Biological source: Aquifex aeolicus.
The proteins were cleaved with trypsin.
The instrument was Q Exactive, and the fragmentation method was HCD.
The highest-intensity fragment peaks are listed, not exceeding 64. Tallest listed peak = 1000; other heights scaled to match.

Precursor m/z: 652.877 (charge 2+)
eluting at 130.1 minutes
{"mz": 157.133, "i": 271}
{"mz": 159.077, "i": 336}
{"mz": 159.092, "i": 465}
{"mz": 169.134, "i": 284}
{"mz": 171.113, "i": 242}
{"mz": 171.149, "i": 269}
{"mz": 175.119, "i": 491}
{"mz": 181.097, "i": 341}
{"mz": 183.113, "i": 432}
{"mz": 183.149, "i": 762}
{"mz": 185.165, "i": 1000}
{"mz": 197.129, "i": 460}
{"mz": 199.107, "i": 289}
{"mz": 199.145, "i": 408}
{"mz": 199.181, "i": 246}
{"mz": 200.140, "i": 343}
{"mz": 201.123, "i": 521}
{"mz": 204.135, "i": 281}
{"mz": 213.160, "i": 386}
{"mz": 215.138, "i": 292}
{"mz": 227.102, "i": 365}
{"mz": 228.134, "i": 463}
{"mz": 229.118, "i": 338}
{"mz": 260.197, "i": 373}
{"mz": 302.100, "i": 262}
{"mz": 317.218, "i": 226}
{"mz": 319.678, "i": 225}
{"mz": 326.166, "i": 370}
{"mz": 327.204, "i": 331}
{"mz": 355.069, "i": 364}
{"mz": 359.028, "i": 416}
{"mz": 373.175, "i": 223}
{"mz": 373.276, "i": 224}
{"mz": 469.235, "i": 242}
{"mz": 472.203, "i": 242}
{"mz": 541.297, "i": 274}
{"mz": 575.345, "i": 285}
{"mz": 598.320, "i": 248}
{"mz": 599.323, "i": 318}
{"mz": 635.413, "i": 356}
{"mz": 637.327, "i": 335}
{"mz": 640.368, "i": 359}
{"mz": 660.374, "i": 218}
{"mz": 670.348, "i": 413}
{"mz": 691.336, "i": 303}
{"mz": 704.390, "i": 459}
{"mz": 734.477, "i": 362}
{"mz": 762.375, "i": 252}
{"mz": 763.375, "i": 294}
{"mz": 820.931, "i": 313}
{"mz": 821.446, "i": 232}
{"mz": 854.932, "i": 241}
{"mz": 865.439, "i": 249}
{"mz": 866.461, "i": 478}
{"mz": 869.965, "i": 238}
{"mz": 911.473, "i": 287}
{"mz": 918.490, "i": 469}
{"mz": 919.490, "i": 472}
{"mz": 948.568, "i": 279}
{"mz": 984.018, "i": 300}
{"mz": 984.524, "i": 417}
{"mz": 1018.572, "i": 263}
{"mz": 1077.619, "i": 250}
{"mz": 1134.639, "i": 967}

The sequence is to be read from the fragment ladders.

For the precursor at m/z 652.877 in charge state 2+, the neutral mass is 1303.739 Da.

y series from the C-terminal end, starting value H2O + H+ (19.018):
y2 260.197: +241.179 = a gap, perhaps K + L/I
y3 373.276: +113.079 = L/I
y5 635.413: +262.137 = a gap, perhaps V + Y
y6 734.477: +99.064 = V
y8 948.568: +214.091 = a gap, perhaps D + V
y9 1077.619: +129.051 = E
y10 1134.639: +57.020 = G
Last y -> MH+ (whole peptide): 170.11 = L/I with the terminal +57.02

We read the b series from the N-terminus, starting from a proton (1.007):
b1 171.113: +170.106 = L/I with the terminal +57.02
b2 228.134: +57.021 = G
b4 472.203: +244.069 = a gap, perhaps D + E, or M(+15.99) + P
b6 670.348: +198.145 = possibly V + V

The complement of y 948.568 lies 115.02 from b 472.203: D
The complement of y 734.477 lies 99.07 from b 472.203: V

These singly charged ions give only part of the sequence: (cam)-LGEDVV{262.137}L{241.179}. Any L could be I.

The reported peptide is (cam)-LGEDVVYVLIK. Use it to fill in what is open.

YV weighs 262.132, for the gap of 262.137.
IK weighs 241.179, for the gap of 241.179.
The peptide's calculated mass is 1303.739 Da.

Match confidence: high, 85%
Fragment matches: b1 171.113; a2 200.140; b2 228.134; y2 260.197; y3 373.276; b4 472.203; y5 635.413; b6 670.348; y6 734.477; y8 948.568; y9 1077.619; y10 1134.639